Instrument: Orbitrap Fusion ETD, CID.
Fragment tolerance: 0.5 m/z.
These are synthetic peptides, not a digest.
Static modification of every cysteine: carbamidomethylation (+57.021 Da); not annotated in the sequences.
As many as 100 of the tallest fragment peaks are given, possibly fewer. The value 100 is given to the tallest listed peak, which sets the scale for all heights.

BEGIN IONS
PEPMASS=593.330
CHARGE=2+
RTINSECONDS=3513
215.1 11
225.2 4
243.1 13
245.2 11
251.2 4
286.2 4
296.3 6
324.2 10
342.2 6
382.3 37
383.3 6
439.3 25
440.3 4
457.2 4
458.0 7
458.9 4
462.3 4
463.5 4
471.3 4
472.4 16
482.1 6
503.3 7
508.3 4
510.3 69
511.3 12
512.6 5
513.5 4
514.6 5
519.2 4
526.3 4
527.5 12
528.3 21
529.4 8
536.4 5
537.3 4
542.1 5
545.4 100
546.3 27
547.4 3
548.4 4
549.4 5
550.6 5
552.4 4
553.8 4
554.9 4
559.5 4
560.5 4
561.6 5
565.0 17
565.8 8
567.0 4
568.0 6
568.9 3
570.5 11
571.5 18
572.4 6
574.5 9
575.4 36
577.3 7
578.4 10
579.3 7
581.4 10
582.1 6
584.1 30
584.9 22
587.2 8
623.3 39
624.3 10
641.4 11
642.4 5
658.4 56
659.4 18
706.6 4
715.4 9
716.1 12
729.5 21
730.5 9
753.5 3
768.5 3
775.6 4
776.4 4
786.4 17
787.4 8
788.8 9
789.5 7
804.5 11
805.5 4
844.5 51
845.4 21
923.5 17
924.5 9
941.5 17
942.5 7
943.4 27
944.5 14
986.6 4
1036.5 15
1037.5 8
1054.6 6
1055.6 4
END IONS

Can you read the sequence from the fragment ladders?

With m/z 593.330 and charge 2+, the precursor has a neutral mass of 1184.645 Da.

We read the y series from the C-terminus, starting from water plus a proton (19.018):
y2 245.2: +226.2 = a gap consistent with E + P, or L/I + L/I
y3 382.3: +137.1 = H
y4 545.4: +163.1 = Y
y5 658.4: +113.0 = L/I
y6 729.5: +71.1 = A
y7 844.5: +115.0 = D
y8 943.4: +98.9 = V
End of the y ladder to MH+: 242.3 = a gap consistent with E + L/I, or K/Q + N

b ladder, read from the N-terminal end, beginning with a proton (1.007):
b2 243.1: +242.1 = a gap consistent with E + L/I, or K/Q + N
b3 342.2: +99.1 = V
b4 457.2: +115.0 = D
b5 528.3: +71.1 = A
b6 641.4: +113.1 = L/I
b7 804.5: +163.1 = Y
b8 941.5: +137.0 = H
b9 1054.6: +113.1 = L/I
The whole peptide (MH+ - H2O) lies 113.0 above the last b ion, matching L/I

Result: (242.1 Da)VDALYHLL, incomplete where a mass is shown. Any L could be I.

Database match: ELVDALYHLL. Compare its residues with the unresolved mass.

- EL: calculated 242.127, observed 242.1
The whole peptide comes to 1184.644 Da, against 1184.645 measured.

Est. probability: 0.99
Peak annotations:
y2: 245.2
y3: 382.3
y4: 545.4
y5: 658.4
y6: 729.5
y7: 844.5
y8: 943.4
y8²⁺: 472.4
b2: 243.1
b3: 342.2
b4: 457.2
b5: 528.3
b6: 641.4
b7: 804.5
b8: 941.5
b9: 1054.6
b2-H2O: 225.2
b3-H2O: 324.2
b4-H2O: 439.3
b5-H2O: 510.3
b6-H2O: 623.3
b7-H2O: 786.4
b8-H2O: 923.5
b9-H2O: 1036.5
a2: 215.1
y3+i: 383.3
b4-H2O+i: 440.3
b5-H2O+i: 511.3
b5+i: 529.4
y4+i: 546.3
b6-H2O+i: 624.3
b6+i: 642.4
y5+i: 659.4
y6+i: 730.5
b7-H2O+i: 787.4
b7+i: 805.5
y7+i: 845.4
b8-H2O+i: 924.5
b8+i: 942.5
y8+i: 944.5
b9-H2O+i: 1037.5
b9+i: 1055.6